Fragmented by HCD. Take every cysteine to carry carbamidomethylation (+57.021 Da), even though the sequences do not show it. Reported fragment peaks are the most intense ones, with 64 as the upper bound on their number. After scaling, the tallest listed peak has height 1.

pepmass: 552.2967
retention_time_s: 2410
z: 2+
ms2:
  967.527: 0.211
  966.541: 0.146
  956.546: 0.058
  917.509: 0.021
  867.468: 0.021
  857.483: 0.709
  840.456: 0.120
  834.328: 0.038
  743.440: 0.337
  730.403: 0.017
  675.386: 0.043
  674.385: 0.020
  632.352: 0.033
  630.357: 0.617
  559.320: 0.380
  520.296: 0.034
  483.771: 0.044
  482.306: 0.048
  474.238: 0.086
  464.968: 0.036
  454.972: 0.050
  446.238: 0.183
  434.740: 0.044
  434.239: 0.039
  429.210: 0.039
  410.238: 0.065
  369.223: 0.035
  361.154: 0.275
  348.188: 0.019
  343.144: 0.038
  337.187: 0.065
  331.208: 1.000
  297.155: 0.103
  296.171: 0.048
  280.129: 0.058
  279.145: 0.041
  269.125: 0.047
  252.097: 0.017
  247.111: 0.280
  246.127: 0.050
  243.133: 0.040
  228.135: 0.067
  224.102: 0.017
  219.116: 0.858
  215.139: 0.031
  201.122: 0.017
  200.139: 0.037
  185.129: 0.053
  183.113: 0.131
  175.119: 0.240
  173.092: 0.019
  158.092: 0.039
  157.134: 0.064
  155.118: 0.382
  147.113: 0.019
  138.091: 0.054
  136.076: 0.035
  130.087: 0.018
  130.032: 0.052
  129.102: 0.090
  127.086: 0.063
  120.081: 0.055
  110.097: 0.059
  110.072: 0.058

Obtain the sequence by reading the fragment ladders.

The precursor ion (m/z 552.2967, charge 2+) has a neutral mass of 1102.579 Da.

Reading the y ions from the C-terminus, with water plus a proton (19.018) as the start:
y1 175.119: +156.101 = R
y? 331.208: +156.089 = tentatively R, or G + V, order unknown
y? 446.238: +115.030 = D
y? 559.320: +113.082 = L/I
y? 630.357: +71.037 = A
y? 743.440: +113.083 = L/I
y? 857.483: +114.043 = N
y? 956.546: +99.063 = V
MH+ exceeds the last y ion by 147.04, corresponding to M(+15.99)

The b series is read from the N-terminus and starts from a proton (1.007):
b2 247.111: +246.104 = tentatively M(+15.99) + V, order unknown
b3 361.154: +114.043 = N
b4 474.238: +113.084 = L/I

Result: M(ox)VNLALD<gap 156.089>R, incomplete where a mass is shown. Read L as L or I.

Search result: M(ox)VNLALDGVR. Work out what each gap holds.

156.089 = GV (calculated 156.090)
The whole peptide comes to 1102.580 Da, against 1102.579 measured.

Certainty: 0.99
Peaks accounted for:
| m/z | ion |
|---|---|
| 175.119 | y1 |
| 331.208 | y3 |
| 446.238 | y4 |
| 559.320 | y5 |
| 630.357 | y6 |
| 743.440 | y7 |
| 857.483 | y8 |
| 956.546 | y9 |
| 247.111 | b2 |
| 361.154 | b3 |
| 474.238 | b4 |
| 158.092 | y1-17 |
| 429.210 | y4-17 |
| 840.456 | y8-17 |
| 183.113 | b2-64 |
| 297.155 | b3-64 |
| 343.144 | b3-18 |
| 410.238 | b4-64 |
| 219.116 | a2 |
| 520.296 | parent-64^2 |
| 157.134 | int LA-28 |
| 185.129 | int LA |
| 200.139 | int NL-28 |
| 228.135 | int NL |